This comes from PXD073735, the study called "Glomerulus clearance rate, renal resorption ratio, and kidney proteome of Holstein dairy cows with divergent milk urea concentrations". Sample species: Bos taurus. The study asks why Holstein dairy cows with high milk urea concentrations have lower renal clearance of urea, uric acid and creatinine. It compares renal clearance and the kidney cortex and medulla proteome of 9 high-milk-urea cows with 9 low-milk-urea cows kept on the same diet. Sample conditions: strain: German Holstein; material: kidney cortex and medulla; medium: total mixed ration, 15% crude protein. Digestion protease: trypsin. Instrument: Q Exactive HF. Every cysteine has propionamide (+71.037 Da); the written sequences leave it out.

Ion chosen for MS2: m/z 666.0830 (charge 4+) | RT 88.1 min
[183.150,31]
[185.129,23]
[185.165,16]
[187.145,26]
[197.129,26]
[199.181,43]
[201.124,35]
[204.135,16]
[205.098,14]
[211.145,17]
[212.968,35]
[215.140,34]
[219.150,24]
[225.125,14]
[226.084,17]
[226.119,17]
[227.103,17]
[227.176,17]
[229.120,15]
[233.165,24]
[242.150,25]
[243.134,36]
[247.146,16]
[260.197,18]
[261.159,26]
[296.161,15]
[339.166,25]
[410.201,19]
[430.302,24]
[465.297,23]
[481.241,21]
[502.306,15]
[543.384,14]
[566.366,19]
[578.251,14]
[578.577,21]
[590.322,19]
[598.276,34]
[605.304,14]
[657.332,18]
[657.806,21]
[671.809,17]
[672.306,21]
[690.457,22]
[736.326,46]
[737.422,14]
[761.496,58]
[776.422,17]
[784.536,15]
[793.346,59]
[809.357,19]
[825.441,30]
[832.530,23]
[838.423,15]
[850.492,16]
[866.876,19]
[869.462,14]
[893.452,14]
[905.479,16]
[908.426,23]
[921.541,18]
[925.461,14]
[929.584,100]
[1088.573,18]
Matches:
  IQ(deam)YHEHVTEGFENM(ox)PAAFIGLLK, probability 80%
  another sequence or form, probability 20%
Measured neutral mass: 2660.303 Da
Interpreted peaks:
y9+: 929.58
b13++: 793.35
y7+: 761.50
b12++: 736.33
int. LL-CO: 199.18
b2+: 243.13
int. VT: 201.12
a2+: 215.14
b10++: 598.28
y3++: 187.15
int. FI: 261.16
int. FI-CO: 233.17
y4+: 430.30
y8+: 832.53
y9++: 465.30
b7+: 908.43
y6+: 690.46
b5+: 672.31
b14++: 866.88
b6+: 809.36
y2+: 260.20
int. LL: 227.18
b11++: 671.81
y5+: 543.38
int. GF: 205.10
b2-H2O+: 225.13
b14+++: 578.25